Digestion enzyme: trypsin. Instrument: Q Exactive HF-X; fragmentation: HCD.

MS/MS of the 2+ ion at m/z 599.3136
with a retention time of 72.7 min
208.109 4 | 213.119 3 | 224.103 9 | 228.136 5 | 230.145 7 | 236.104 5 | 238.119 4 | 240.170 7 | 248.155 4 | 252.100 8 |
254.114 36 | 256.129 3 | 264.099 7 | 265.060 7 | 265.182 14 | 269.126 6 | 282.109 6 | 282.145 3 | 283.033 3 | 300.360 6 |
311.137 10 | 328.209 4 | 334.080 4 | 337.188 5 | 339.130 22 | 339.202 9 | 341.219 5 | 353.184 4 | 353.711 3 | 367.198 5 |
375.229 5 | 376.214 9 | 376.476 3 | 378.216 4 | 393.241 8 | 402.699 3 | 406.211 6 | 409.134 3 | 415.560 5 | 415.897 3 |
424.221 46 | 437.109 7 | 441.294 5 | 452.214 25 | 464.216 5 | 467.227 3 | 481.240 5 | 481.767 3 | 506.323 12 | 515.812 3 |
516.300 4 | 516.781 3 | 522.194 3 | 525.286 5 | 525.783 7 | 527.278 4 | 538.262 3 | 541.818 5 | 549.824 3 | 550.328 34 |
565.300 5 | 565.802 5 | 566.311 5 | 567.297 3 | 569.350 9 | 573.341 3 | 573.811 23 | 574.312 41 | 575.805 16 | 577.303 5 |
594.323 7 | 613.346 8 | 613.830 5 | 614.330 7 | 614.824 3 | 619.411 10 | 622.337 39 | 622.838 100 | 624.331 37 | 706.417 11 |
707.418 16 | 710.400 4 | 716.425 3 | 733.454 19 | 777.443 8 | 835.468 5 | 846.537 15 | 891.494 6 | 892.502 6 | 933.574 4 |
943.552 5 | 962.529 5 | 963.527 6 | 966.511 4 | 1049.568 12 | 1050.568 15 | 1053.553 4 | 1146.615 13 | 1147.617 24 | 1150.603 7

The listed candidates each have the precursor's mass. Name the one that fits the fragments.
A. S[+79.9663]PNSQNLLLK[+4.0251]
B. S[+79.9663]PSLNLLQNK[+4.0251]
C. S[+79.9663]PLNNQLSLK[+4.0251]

B fits best. Matched b and y ion counts: 3 for A, 9 for B and 3 for C.

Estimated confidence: 0.99
Fragment assignments: 248.155 (y2-NH3) | 254.114 (b3-H3PO4) | 265.060 (b2) | 265.182 (y2) | 334.080 (b3-H2O) | 341.219 (internal LNL) | 367.198 (b4-H3PO4) | 375.229 (y3-H2O) | 376.214 (y3-NH3) | 393.241 (y3) | 481.240 (b5-H3PO4) | 506.323 (y4) | 515.812 (y9++) | 550.328 (precursor-H3PO4++) | 594.323 (b6-H3PO4) | 619.411 (y5) | 707.418 (b7-H3PO4) | 716.425 (y6-NH3) | 733.454 (y6) | 835.468 (b8-H3PO4) | 846.537 (y7) | 933.574 (y8)